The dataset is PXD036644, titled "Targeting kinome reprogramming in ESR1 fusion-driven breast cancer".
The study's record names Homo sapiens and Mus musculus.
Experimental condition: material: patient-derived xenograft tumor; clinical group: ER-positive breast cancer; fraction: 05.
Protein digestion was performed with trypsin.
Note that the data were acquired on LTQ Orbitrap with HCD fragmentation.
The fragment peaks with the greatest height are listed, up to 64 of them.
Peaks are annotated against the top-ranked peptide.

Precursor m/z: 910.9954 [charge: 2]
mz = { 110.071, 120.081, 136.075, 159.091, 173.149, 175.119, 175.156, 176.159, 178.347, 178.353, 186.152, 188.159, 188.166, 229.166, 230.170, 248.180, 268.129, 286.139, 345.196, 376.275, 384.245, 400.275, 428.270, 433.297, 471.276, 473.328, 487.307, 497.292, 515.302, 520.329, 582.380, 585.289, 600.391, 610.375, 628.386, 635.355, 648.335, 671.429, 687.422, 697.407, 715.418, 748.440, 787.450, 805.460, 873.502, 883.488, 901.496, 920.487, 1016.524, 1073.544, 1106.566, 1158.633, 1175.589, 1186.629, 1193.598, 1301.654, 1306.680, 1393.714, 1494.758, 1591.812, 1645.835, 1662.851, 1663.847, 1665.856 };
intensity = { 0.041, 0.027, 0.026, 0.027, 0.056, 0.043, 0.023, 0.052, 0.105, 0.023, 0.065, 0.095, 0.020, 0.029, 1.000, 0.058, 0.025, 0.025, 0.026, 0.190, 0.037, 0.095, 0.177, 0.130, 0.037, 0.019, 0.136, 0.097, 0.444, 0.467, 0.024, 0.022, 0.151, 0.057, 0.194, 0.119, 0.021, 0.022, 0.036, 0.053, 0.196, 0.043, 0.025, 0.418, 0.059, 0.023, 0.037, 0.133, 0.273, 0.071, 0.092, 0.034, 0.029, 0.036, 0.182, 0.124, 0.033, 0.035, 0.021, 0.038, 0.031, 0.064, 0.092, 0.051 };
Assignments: imm. W (159.09), intact tag (230.17), int. DGL (286.14), y1+ (376.28), a2+ (400.28), b2+ (428.27), y2+ (433.30), a3+ (487.31), b3-H2O+ (497.29), b3+ (515.30), y3+ (520.33), a4+ (600.39), b4-H2O+ (610.38), b4+ (628.39), y4+ (635.36), a5+ (687.42), b5-H2O+ (697.41), b5+ (715.42), y5+ (748.44), y6-H2O+ (787.45), y6+ (805.46), a6+ (873.50), b6-H2O+ (883.49), b6+ (901.50), y7+ (920.49), b7+ (1016.52), b8+ (1073.54), y8+ (1106.57), a9+ (1158.63), y9-H2O+ (1175.59), b9+ (1186.63), y9+ (1193.60), b10+ (1301.65), y10+ (1306.68), y11+ (1393.71), y12+ (1494.76)
Proposed peptides:
  (+229.16)-PTSISWDGLDSGK(+229.16), 99%
Precursor mass error: +2.2 ppm
Share of listed intensity explained: 82%
Backbone bonds with an ion: 12 of 12
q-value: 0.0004
Protein match: Phosphatidylethanolamine-binding protein 1 (PEBP1, P30086)
Residues: 50-62
Protein's organism: Homo sapiens